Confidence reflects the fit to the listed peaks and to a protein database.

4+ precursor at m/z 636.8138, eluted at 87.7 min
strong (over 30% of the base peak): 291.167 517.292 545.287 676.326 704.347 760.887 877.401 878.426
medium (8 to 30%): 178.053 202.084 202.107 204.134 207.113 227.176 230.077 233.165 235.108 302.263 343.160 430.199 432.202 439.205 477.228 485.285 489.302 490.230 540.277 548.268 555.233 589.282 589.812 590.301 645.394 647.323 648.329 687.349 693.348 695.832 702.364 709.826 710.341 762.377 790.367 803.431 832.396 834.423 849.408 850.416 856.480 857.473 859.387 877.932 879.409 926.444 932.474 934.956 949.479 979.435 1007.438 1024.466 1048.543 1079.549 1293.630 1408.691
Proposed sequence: RGMSIMNSFINDVFERVAGESGK
Reliability: very strong
PTMs: none; Elemental formula: C108H174N32O35S2; Calculated mass: 2543.2261 Da; Matched intensity: 72%; Backbone bonds with an ion: 16 of 22; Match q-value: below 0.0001; Source protein: Histone H2B (Esi_0037_0094, D7FWI8); Species: Ectocarpus siliculosus; Neutral mass: 2543.226 Da; Residues whose order the peaks leave open: R1-S4, R16-V17, G19-E20, G22-K23
Ions assigned: y2 204.134, int. SF-CO 207.113, int. ND 230.077, int. SF 235.108, y3 291.167, int. IND 343.160, b8-H2O²⁺ 430.199, b4 432.202, b8²⁺ 439.205, y5 477.228, int. FIND 490.230, a5 517.292, y10²⁺ 540.277, b5 545.287, y6 548.268, y11²⁺ 589.812, a6 648.329, b6 676.326, y13-NH3²⁺ 695.832, y13²⁺ 704.347, y14²⁺ 760.887, a7 762.377, b7 790.367, y8 803.431, y15²⁺ 834.423, a8 849.408, b8-H2O 859.387, b8 877.401, y16²⁺ 877.932, y16²⁺ isotope 878.426, y17-NH3²⁺ 926.444, y9 932.474, y17²⁺ 934.956, b9-NH3 1007.438, b9 1024.466, y10 1079.549, y12 1293.630

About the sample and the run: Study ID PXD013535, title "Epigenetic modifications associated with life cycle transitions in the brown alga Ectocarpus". The sample analysed here came from Ectocarpus siliculosus. Recorded for this sample: strain: Ec32; material: histones from isolated nuclei; extract: acid-extracted histones, SDS-PAGE gel band, protease digest. enzyme=trypsin. Instrument: Q Exactive HF-X, HCD.